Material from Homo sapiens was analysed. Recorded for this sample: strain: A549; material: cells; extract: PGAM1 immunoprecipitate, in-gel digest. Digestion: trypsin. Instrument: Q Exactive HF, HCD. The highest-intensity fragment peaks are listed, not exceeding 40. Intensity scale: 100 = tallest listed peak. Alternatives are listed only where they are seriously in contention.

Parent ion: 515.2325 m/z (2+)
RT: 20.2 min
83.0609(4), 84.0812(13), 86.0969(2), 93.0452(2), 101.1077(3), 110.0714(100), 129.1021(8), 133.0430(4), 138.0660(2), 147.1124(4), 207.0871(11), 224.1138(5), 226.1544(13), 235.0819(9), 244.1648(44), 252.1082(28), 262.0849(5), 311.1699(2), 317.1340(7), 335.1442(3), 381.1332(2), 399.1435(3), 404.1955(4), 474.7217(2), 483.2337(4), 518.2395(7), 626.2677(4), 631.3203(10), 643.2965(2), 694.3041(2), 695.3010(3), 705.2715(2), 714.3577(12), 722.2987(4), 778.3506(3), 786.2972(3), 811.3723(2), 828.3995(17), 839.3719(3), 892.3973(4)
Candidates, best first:
  HNM[+15.9949]LGGC[+57.0215]PK (99%)
Modifications: oxidation on M3 and carbamidomethylation on C7
Calculated monoisotopic mass: 1028.4532 Da
Cleavages seen: 7 of 8
Source protein: Glutathione S-transferase class-mu 26 kDa isozyme (P08515)
Protein positions: 79-87
Neutral mass: 1028.450 Da
Residues whose order the peaks leave open: none
Fragment annotation: {"imm. K-NH3": 84.0812, "imm. L/I": 86.0969, "imm. K": 101.1077, "imm. H": 110.0714, "y1-H2O": 129.1021, "imm. C(cam)": 133.0430, "y1": 147.1124, "a2": 224.1138, "y2-H2O": 226.1544, "b2-NH3": 235.0819, "y2": 244.1648, "b2": 252.1082, "int. NM[+15.9949]": 262.0849, "b3-CH4SO": 335.1442, "b3-H2O": 381.1332, "b3": 399.1435, "y3": 404.1955, "p-CH4SO(2+)": 483.2337, "y5": 518.2395, "b6": 626.2677, "y6": 631.3203, "y7-CH4SO": 714.3577, "b7-CH4SO": 722.2987, "y7": 778.3506, "b7": 786.2972, "y8-CH4SO": 828.3995, "y8": 892.3973}